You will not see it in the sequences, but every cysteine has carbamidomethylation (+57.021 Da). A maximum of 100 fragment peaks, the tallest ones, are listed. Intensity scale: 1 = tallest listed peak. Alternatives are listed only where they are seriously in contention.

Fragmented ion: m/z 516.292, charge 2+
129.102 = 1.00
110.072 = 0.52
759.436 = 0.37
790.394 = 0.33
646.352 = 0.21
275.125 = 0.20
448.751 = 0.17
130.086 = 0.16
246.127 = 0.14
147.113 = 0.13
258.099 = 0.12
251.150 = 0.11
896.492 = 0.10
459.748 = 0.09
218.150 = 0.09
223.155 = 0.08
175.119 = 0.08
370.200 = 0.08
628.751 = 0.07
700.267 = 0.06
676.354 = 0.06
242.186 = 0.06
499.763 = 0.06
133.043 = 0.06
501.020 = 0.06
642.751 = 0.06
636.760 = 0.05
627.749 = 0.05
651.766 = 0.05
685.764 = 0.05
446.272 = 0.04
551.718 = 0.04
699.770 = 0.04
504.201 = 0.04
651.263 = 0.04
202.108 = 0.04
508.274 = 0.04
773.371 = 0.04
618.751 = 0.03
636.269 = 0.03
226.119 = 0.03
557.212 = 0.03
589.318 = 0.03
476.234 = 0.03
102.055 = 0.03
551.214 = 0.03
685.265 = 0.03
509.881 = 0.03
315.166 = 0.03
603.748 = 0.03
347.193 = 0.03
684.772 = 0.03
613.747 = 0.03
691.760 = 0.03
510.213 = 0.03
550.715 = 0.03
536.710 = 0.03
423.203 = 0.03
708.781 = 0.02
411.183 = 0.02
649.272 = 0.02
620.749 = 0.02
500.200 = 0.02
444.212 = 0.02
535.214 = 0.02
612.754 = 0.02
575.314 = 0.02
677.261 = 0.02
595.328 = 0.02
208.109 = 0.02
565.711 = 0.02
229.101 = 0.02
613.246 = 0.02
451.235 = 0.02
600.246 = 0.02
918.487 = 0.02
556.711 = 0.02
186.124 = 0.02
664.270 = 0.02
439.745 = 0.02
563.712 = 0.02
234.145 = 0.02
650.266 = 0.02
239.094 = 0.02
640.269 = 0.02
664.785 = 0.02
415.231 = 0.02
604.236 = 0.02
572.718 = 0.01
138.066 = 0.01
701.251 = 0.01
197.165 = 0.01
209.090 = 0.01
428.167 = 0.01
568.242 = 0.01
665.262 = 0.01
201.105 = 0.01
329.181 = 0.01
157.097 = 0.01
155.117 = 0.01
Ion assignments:
102.055	imm E
129.102	y(1)-H2O
130.086	y(1)-NH3
147.113	y(1)
218.150	y(2)
242.186	b(2)
329.181	y(3)-H2O
347.193	y(3)
451.235	y(8)-NH3++
459.748	y(8)++
476.234	y(4)
589.318	y(5)
676.354	y(6)
773.371	y(7)-NH3
790.394	y(7)
918.487	y(8)
Sequence: LKNSLEEAK
Est. probability: 99%
Modifications: none | Formula: C44H78N12O16 | Explained intensity: 34% | Protein's organism: Homo sapiens

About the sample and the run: The sample was taken from Homo sapiens. Digestion was done with trypsin. Peptide fragmentation: HCD.